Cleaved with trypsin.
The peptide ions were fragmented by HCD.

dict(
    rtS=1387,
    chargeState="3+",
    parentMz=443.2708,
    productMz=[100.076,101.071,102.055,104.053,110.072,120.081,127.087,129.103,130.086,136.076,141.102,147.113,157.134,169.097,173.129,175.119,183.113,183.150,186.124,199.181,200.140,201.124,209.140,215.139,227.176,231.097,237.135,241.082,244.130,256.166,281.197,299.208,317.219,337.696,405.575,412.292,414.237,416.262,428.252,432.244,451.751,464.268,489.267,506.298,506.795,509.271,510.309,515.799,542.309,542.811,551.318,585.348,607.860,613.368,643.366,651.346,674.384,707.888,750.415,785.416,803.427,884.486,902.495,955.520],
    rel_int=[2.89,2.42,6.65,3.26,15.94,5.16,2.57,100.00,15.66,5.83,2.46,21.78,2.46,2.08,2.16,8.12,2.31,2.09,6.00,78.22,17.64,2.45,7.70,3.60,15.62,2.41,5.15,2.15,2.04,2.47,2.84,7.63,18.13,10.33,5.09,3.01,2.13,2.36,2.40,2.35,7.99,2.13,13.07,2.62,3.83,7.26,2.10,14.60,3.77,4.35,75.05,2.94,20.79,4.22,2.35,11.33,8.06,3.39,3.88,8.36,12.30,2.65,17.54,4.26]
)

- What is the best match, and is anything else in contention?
  LIAKVEGKGN[+0.9840]GIK
How sure: 99%
Other candidates: none

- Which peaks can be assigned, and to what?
  immonium E at 102.055, y(1)-H2O at 129.103, y(1)-NH3 at 130.086, y(1) at 147.113, internal GK at 186.124, a(2) at 199.181, internal AK at 200.140, b(2) at 227.176, y(3)-H2O at 299.208, y(3) at 317.219, y(7)++ at 337.696, y(12)+++ at 405.575, internal IAKV at 412.292, y(4)-H2O at 414.237, internal AKVE at 428.252, y(4) at 432.244, y(9)++ at 451.751, y(5) at 489.267, b(10)++ at 506.298, y(10)-H2O++ at 506.795, y(10)++ at 515.799, y(11)-H2O++ at 542.309, y(11)-H2O++ isotope at 542.811, y(11)++ at 551.318, y(12)++ at 607.860, y(7) at 674.384, y(8)-H2O at 785.416, y(8) at 803.427, y(9)-H2O at 884.486, y(9) at 902.495